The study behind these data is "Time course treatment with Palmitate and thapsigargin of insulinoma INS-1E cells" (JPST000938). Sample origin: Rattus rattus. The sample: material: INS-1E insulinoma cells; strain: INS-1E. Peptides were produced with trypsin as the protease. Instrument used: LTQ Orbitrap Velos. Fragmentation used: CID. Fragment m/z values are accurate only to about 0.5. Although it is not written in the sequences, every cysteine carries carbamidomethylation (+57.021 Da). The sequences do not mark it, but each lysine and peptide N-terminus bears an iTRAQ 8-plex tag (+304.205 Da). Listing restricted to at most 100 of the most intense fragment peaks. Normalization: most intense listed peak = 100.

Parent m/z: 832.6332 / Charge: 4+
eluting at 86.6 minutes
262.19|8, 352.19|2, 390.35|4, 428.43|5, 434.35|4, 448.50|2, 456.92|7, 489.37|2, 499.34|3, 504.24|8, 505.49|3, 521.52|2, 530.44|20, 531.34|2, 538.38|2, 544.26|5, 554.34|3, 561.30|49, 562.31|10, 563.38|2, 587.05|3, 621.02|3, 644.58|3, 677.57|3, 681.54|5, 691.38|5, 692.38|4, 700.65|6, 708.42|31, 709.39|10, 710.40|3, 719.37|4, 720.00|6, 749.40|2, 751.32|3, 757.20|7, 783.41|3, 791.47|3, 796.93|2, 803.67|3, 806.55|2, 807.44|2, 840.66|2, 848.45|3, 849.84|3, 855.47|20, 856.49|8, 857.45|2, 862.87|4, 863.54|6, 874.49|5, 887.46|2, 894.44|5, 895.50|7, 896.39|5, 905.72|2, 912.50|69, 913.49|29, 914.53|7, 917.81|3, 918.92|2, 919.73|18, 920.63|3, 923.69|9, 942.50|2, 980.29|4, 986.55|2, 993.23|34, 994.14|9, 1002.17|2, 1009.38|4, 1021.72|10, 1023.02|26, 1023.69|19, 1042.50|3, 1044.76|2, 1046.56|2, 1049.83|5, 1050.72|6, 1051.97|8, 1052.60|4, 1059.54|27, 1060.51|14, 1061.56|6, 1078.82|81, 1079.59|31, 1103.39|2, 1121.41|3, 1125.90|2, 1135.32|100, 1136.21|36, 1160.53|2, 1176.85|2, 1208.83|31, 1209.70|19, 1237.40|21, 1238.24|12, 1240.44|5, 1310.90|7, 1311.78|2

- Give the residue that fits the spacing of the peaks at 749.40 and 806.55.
  For a gap of 57.15, the match is glycine (G), with residue mass 57.02.

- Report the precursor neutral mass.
  3326.504 Da, from (m/z − 1.00728) × 4.

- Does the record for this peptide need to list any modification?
  Yes, namely oxidation on M9 and oxidation on M25.

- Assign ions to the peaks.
  262.19 y2
390.35 y3
504.24 y4
561.30 y5
708.42 y6
855.47 y7
912.50 y8
1059.54 y9
530.44 y9^2+
434.35 b1
749.40 b6
806.55 b7
863.54 b8
919.73 b16^2+
993.23 b17^2+
1021.72 b18^2+
1078.82 b20^2+
1135.32 b21^2+
1208.83 b22^2+
1237.40 b23^2+
894.44 y8-H2O
895.50 y8-NH3
1042.50 y9-NH3
562.31 y5 iso1
709.39 y6 iso1
856.49 y7 iso1
896.39 y8-NH3 iso1
913.49 y8 iso1
1060.51 y9 iso1

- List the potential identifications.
  EGSGGGGGM(+15.99)DDIFSHIFGGGLFGFM(+15.99)GNQSR
How sure: firm, 99%